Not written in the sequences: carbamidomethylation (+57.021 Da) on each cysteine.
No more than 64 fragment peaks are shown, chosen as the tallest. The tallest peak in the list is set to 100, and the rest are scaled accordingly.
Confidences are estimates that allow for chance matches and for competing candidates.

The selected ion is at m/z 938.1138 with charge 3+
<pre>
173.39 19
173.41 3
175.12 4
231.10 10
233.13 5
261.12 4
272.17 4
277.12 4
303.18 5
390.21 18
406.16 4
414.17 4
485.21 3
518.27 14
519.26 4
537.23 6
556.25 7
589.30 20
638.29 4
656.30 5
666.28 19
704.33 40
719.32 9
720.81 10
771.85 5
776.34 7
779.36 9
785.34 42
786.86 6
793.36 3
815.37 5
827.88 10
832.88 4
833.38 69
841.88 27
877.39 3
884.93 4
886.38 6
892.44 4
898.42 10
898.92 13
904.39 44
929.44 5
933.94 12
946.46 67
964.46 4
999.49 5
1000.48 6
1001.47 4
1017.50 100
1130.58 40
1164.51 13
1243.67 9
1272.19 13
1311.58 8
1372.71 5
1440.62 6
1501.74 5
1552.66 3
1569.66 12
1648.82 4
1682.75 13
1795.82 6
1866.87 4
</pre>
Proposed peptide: EHFAAYGQPYFEELIALEDAQSQR (confidence 90%) / HEFAAYGQPYFEELIALEDAQSQR (confidence 5%)
The order of two neighbouring residues is in doubt.
Chemical formula: C127H182N32O41
Precursor mass error: +2.0 ppm
Share of listed intensity explained: 86%
Observed mass: 2811.320 Da
Stretches of unproven order: E1-A4, P9-Y10
Fragment annotation under the best match:
175.12,y1
233.13,internal PY-CO
261.12,internal PY
277.12,internal FE
303.18,y2
390.21,y3
485.21,b4
518.27,y4
537.23,internal PYFE
556.25,b5
589.30,y5
656.30,b11^2
666.28,internal PYFEE
704.33,y6
719.32,b6
720.81,b12^2
776.34,b7
779.36,internal PYFEEL
785.34,b13^2
815.37,y7-H2O
832.88,b14-H2O^2
833.38,y7
841.88,b14^2
886.38,b8-H2O
898.42,b15^2
898.92,b15^2 iso1
904.39,b8
933.94,b16^2
946.46,y8
999.49,y9-H2O
1000.48,y9-NH3
1017.50,y9
1130.58,y10
1164.51,b10
1243.67,y11
1311.58,b11
1372.71,y12
1440.62,b12
1501.74,y13
1569.66,b13
1648.82,y14
1682.75,b14
1795.82,b15
1866.87,b16

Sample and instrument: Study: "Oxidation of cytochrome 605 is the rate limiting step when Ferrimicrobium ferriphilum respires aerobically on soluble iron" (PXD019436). The sample was obtained from Ferrimicrobium acidiphilum DSM 19497. Conditions of this sample: run type: fraction series; strain: DSM 19497; material: cells; fraction: basic reverse phase fraction 10. Digestion was done with trypsin. Spectra were acquired by HCD fragmentation; the instrument was Orbitrap Fusion.